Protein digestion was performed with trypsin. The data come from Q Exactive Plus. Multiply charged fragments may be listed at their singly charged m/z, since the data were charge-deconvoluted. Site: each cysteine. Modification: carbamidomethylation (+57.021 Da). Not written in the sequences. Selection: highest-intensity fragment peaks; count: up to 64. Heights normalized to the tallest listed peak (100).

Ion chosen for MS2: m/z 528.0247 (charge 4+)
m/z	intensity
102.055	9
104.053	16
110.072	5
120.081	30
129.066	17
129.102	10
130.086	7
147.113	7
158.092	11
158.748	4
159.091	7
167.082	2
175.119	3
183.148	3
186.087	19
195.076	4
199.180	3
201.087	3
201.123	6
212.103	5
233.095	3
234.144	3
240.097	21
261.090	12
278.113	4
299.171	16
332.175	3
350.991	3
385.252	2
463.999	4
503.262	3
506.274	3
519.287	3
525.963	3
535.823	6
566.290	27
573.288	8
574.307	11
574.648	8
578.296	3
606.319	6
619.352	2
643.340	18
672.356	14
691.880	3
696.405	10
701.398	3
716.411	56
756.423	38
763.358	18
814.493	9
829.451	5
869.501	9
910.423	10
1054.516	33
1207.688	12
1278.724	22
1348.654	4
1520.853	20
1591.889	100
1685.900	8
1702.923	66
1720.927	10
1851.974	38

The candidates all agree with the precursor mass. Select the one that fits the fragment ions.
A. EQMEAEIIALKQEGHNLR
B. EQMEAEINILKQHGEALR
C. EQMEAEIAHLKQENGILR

C = EQMEAEIAHLKQENGILR.

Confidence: very strong
Marked peaks:
| m/z | ion |
|---|---|
| 175.12 | y1 +R |
| 701.40 | y6 |
| 829.45 | y7 +Q |
| 535.82 | y9^2 +LK |
| 1207.69 | y10 +H |
| 1278.72 | y11 +A |
| 696.41 | y12^2 +I |
| 1520.85 | y13 +E |
| 1591.89 | y14 +A |
| 1720.93 | y15 +E |
| 574.31 | y15^3 |
| 1851.97 | y16 +M |
| 158.09 | y1-17 |
| 1702.92 | y15-18 |
| 240.10 | b2-18 |
| 102.06 | a1 |
| 201.09 | int(EA) |
| 233.10 | int(ME-28) |
| 261.09 | int(ME) |
| 104.05 | imm(M) |
| 110.07 | imm(H) |